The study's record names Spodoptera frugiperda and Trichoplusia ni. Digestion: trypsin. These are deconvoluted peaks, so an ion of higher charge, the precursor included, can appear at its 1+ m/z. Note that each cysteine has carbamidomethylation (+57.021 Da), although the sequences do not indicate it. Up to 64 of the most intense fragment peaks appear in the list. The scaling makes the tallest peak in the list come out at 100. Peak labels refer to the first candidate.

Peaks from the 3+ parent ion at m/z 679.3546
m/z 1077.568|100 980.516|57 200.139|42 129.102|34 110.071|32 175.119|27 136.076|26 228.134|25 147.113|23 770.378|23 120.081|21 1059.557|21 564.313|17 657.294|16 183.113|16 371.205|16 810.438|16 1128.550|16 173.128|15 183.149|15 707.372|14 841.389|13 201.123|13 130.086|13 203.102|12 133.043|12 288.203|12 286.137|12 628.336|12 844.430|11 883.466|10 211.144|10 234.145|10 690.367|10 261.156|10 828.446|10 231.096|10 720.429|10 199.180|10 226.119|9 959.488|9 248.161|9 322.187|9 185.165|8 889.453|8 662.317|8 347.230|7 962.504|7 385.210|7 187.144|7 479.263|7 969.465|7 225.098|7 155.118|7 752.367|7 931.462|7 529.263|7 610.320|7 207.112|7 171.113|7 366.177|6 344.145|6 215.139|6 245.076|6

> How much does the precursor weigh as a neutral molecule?
2035.042 Da; that is (m/z − 1.00728) times 3.

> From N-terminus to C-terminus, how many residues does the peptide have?
A total of 19 residues.

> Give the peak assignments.
y(1) = 147.113, y(2) = 234.145, y(3) = 371.205, y(6) = 657.294, y(7) = 770.378, y(8) = 883.466, y(9) = 980.516, y(10) = 1077.568, b(5) = 529.263, b(6) = 628.336, b(8) = 828.446, b(9) = 959.488, y(1)-H2O = 129.102, y(1)-NH3 = 130.086, y(7)-H2O = 752.367, y(9)-H2O = 962.504, y(10)-H2O = 1059.557, b(2)-H2O = 226.119, b(6)-H2O = 610.320, b(8)-H2O = 810.438, internal-GI = 171.113, internal-LS-CO = 173.128, internal-LS-H2O = 183.113, internal-PI-CO = 183.149, internal-IN-CO = 200.139, internal-LS = 201.123, internal-PI = 211.144, internal-HS = 225.098, internal-IN = 228.134, internal-N(deam)GI = 286.137, internal-N(deam)GIV = 385.210, imm. H = 110.071

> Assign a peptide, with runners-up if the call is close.
DKN(deam)GIVLSMPPIINGDHSK - probable, 95%